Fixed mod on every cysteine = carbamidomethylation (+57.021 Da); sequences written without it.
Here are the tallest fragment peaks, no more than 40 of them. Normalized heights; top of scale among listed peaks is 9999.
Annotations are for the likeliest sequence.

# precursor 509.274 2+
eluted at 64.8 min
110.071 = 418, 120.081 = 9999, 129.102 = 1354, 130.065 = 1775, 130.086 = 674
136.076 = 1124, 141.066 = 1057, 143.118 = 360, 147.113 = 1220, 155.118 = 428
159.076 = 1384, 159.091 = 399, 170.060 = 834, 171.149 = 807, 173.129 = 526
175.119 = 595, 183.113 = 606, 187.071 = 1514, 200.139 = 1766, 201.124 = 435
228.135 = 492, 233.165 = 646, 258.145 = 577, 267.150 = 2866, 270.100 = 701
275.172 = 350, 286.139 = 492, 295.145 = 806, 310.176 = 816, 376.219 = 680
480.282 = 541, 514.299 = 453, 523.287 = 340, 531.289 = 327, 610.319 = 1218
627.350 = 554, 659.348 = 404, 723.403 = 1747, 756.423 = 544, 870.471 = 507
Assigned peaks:
m/z 147.113: y1 +K
m/z 275.172: y2 +Q
m/z 376.219: y3 +T
m/z 523.287: y4 +F
m/z 610.319: y5 +S
m/z 723.403: y6 +L
m/z 870.471: y7 +F
m/z 295.145: b2 +FF
m/z 129.102: y1-H2O
m/z 130.086: y1-NH3
m/z 258.145: y2-NH3
m/z 267.150: a2
m/z 173.129: int(LS-CO)
m/z 183.113: int(LS-H2O)
m/z 201.124: int(LS)
m/z 120.081: imm F
Peptide candidates:
1. FFLSFTQK, 99%
Modified residues: none
Chemical formula: C51H72N10O12
Protein: NADH-quinone oxidoreductase subunit NuoF (nuoF, A0A857DMI9)
Location: 496-503
Taxon: Dehalobacter restrictus
Measured neutral mass: 1016.533 Da

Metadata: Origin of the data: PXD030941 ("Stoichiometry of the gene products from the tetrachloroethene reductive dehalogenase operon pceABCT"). Organism(s): Dehalobacter restrictus. The digest was prepared with trypsin. Instrument: Orbitrap Exploris 480, HCD.